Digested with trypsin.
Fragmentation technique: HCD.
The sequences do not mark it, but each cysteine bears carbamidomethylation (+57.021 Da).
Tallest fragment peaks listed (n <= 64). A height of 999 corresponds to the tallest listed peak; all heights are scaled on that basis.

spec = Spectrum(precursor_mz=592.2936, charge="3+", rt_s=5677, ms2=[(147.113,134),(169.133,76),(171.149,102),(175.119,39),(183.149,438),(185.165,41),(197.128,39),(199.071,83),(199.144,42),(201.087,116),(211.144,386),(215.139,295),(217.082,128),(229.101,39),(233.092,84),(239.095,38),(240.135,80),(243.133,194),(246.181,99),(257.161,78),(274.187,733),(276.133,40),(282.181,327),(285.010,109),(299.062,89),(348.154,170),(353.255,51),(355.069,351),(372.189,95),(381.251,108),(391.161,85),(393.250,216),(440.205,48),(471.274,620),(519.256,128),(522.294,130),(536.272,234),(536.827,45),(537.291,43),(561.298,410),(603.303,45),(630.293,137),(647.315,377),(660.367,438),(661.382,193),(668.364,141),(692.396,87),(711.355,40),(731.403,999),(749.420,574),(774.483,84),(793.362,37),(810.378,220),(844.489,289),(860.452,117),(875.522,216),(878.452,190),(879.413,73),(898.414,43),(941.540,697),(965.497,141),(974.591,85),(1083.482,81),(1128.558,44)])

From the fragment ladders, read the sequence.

Converting the precursor at m/z 592.2936 (3+) to neutral mass gives 1773.859 Da.

Take water plus a proton (19.018) as the start and read the y series from the C-terminus:
y1 147.113: +128.095 = K
y2 246.181: +99.068 = V
y3 393.250: +147.069 = F
y4 522.294: +129.044 = E
y6 692.396: +170.102 = perhaps A + V, or G + L/I (order unknown)
y7 749.420: +57.024 = G
y8 878.452: +129.032 = E
y9 965.497: +87.045 = S
y10 1128.558: +163.061 = Y
Spacing between the final y ion and MH+: 646.31 = an unassigned stretch

b series | from N-terminus | start H+ (1.007):
b2 257.161: +256.154 = perhaps K + Q (order unknown)
b3 372.189: +115.028 = D
b4 519.256: +147.067 = F
b5 647.315: +128.059 = Q
b6 810.378: +163.063 = Y
b ion 1083.482: +273.104 = perhaps C(+57.02) + L/I, or S + W (order unknown)

These singly charged ions give only part of the sequence: [256.154 Da]DFQYSEG[170.102 Da]EFVK.

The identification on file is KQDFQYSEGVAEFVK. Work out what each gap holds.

256.154: KQ, 256.154 by calculation
170.102: VA, 170.106 by calculation
Calculated mass 1773.857 Da; observed 1773.859 Da.

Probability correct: 99%
Peak annotations: 147.113 y1 | 197.128 y3^2 | 240.135 b2-17 | 246.181 y2 | 257.161 b2 | 348.154 internal AEF | 372.189 b3 | 391.161 internal QDF | 393.250 y3 | 440.205 b7-18^2 | 519.256 b4 | 522.294 y4 | 630.293 b5-17 | 647.315 b5 | 692.396 y6 | 731.403 y7-18 | 749.420 y7 | 793.362 b6-17 | 810.378 b6 | 860.452 y8-18 | 878.452 y8 | 879.413 b7-18 | 965.497 y9 | 1083.482 b9 | 1128.558 y10
Likely interfering peptide: LEPLAVTADVR [z=2] - 175.119 y1 | 243.133 b2 | 274.187 y2 | 561.298 y5 | 660.367 y6 | 844.489 y8 | 941.540 y9